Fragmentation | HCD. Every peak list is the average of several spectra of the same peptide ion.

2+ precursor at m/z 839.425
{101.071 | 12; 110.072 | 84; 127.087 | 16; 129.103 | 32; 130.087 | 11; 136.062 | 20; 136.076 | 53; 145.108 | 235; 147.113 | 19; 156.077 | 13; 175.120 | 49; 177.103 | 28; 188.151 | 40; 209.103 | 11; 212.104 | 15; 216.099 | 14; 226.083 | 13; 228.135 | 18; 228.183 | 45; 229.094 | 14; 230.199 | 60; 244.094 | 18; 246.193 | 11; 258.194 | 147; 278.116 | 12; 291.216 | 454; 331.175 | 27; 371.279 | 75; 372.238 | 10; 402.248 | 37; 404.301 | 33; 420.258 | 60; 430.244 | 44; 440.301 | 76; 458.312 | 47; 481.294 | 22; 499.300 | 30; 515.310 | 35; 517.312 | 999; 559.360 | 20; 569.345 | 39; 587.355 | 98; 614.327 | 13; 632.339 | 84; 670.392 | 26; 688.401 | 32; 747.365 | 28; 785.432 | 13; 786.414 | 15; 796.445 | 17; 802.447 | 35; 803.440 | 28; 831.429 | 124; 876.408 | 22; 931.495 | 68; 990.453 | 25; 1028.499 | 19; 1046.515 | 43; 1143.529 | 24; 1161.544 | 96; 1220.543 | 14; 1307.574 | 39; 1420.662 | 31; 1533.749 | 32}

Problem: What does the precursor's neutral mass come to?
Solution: The expression (m/z − 1.00728) × 2 evaluates to 1676.835 Da.

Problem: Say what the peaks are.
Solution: 291.216 y1 +K[+144.1021]; 420.258 y2 +E; 517.312 y3 +P; 632.339 y4 +D; 747.365 y5 +D; 876.408 y6 +E; 990.453 y7 +N; 1220.543 y9 +ET; 1307.574 y10 +S; 1420.662 y11 +L; 258.194 b1 +[+144.1021]-L; 371.279 b2 +L; 458.312 b3 +S; 587.355 b4 +E; 688.401 b5 +T; 802.447 b6 +N; 931.495 b7 +E; 1046.515 b8 +D; 1161.544 b9 +D; 402.248 y2-H2O; 499.300 y3-H2O; 614.327 y4-H2O; 440.301 b3-H2O; 569.345 b4-H2O; 670.392 b5-H2O; 1028.499 b8-H2O; 1143.529 b9-H2O; 230.199 a1; 559.360 a4; 216.099 int. TN; 226.083 int. NE-H2O; 244.094 int. NE; 145.108 intact tag; 803.440 b6 isotope

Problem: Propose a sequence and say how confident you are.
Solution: [+144.1021]-LLSETNEDDPEK[+144.1021]
Confidence: confident

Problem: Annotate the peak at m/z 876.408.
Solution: The peak at m/z 876.408 is the ion y6, which here means the last 6 residues (EDDPEK), charge 1+.

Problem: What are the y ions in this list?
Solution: y1, y2, y3, y4, y5, y6, y7, y9, y10 and y11.